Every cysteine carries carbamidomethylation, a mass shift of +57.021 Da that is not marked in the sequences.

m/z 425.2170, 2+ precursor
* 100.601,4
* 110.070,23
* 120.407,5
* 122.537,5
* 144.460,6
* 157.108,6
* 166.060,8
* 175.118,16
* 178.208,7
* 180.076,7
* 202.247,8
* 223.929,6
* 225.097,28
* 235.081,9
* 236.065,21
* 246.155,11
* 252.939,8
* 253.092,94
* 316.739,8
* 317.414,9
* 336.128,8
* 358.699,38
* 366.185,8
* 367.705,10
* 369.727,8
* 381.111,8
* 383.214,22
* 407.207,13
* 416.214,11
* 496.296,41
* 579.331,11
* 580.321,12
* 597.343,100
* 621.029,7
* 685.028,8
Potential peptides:
- DHTLHAR	near certain
Mods: none
Molecular formula: C35H56N14O11
Precursor mass error: -6.9 ppm
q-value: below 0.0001
From protein: Large ribosomal subunit protein bL27 (rpmA, A5FJP6)
Species: Flavobacterium johnsoniae
Precursor neutral mass: 848.419 Da
Ion assignments: y1 = 175.118 | y2 = 246.155 | y3 = 383.214 | y4 = 496.296 | y5 = 597.343 | y6++ = 367.705 | b2 = 253.092 | y1-H2O = 157.108 | y3-NH3 = 366.185 | y5-H2O = 579.331 | y5-NH3 = 580.321 | y6-H2O++ = 358.699 | b2-H2O = 235.081 | b3-H2O = 336.128 | a2 = 225.097 | precursor-H2O++ = 416.214 | imm. H = 110.070

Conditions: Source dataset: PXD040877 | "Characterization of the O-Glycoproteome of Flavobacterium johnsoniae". Organism of origin: Flavobacterium johnsoniae UW101. Sample details: strain: UW101; material: soluble fraction; extract: SDS-PAGE gel bands, trypsin digest. Cleaved with trypsin. Acquisition was done on Orbitrap Fusion Lumos.